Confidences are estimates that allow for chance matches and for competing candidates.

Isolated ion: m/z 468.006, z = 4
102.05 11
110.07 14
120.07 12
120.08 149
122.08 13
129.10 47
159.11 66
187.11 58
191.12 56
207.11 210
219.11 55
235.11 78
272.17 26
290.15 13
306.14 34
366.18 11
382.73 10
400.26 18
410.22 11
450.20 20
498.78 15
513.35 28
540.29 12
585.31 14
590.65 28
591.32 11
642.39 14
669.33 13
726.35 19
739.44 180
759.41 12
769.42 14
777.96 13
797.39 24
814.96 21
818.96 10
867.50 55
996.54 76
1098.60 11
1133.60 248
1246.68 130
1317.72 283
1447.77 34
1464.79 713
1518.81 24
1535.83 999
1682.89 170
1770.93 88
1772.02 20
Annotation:
y2 +PR 272.17
y3 +K 400.26
y4 +L 513.35
y5 +E 642.39
y6 +P 739.44
y7 +Q 867.50
y8 +E 996.54
y8²⁺ 498.78
y9 +H 1133.60
y10 +L 1246.68
y11 +A 1317.72
y12 +F 1464.79
y13 +A 1535.83
y14 +F 1682.89
y15³⁺ +S 590.65
b2 +VS 187.11
y12-NH3 1447.77
y13-NH3 1518.81
y13-H2O²⁺ 759.41
a2 159.11
int. FA-CO 191.12
int. SF-CO 207.11
int. FA 219.11
int. SF 235.11
int. AFA 290.15
int. SFA 306.14
int. FAF 366.18
Imm-E 102.05
Imm-H 110.07
Imm-F 120.08
Possible identities:
#1 VSFAFALHEQPELKPR (very high)
Modified residues: none
Monoisotopic mass: 1867.9945 Da
Explained intensity: 91%
Cleavages seen: 14 of 15
Measured neutral mass: 1867.995 Da
Residues the ladder does not order: P15-R16

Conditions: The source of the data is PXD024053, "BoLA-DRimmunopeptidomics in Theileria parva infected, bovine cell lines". The origin of the sample is Bos taurus. Immunopeptidomics of Theileria parva-infected bovine lymphocyte cell lines with defined BoLA genotypes, to identify parasite peptides presented by BoLA-I and BoLA-DR as candidate T-cell antigens. These runs hold BoLA-DR (ILA-21) eluted peptides from individual cell lines, split into pooled odd and even HPLC fractions. The analysis was done without digesting the sample with a protease.